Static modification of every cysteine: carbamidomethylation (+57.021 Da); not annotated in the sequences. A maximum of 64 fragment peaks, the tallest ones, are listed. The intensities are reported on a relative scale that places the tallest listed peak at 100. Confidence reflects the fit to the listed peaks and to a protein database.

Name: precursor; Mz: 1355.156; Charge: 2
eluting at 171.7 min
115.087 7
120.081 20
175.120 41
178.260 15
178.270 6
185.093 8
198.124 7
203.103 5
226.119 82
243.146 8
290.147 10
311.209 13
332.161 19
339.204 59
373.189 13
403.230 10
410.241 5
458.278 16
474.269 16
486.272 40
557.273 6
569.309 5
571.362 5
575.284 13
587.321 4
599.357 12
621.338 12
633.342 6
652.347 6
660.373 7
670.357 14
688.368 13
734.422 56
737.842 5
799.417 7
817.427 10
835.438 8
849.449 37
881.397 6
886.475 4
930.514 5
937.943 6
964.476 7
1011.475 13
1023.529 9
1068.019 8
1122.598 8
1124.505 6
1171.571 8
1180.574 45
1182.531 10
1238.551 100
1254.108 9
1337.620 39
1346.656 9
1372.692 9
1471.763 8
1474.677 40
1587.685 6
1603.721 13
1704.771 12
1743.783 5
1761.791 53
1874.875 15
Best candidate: TTFPQIFIGTEHVGGCDDLFALDR
Probability correct: 0.99
Could also be: none
PTMs: only the fixed ones
Molecular formula: C121H181N31O38S
Explained intensity: 86%
Stretches of unproven order: P4-Q5
Fragment assignments: 1238.551 (y11) | 226.119 (int. PQ) | 339.204 (int. PQI) | 734.422 (y6) | 1761.791 (y16) | 1180.574 (y21(2+)) | 175.120 (y1) | 1474.677 (y13) | 486.272 (int. FPQI) | 1337.620 (y12) | 849.449 (y7) | 120.081 (imm F) | 332.161 (b3-H2O) | 474.269 (y4) | 1874.875 (y17) | 670.357 (b6-H2O) | 373.189 (int. FPQ) | 688.368 (b6) | 1011.475 (y18(2+)) | 1603.721 (y14) | 575.284 (b5) | 621.338 (y5) | 599.357 (int. PQIFI) | 1704.771 (y15) | 290.147 (y2) | 403.230 (y3) | 817.427 (b7-H2O) | 1372.692 (b12) | 1254.108 (y22(2+)) | 1068.019 (y19(2+)) | 1171.571 (y21-H2O(2+)) | 185.093 (b2-H2O) | 1471.763 (b13) | 835.438 (b7) | 660.373 (a6) | 198.124 (int. PQ-CO) | 964.476 (y8) | 937.943 (y17(2+)) | 1124.505 (y9) | 557.273 (b5-H2O) | 881.397 (y16(2+)) | 1743.783 (y16-H2O) | 203.103 (b2) | 930.514 (b8-H2O) | 737.842 (y13(2+))

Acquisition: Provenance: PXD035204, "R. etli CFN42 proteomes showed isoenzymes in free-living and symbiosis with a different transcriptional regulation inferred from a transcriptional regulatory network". The sample under study is from Rhizobium etli CFN 42. Sample details: strain: CFN42; material: free-living cells; setting: free-living culture; time: 6 h growth; medium: minimal medium with ammonium chloride and succinate. Protein cleavage by trypsin. Setup: LTQ, HCD.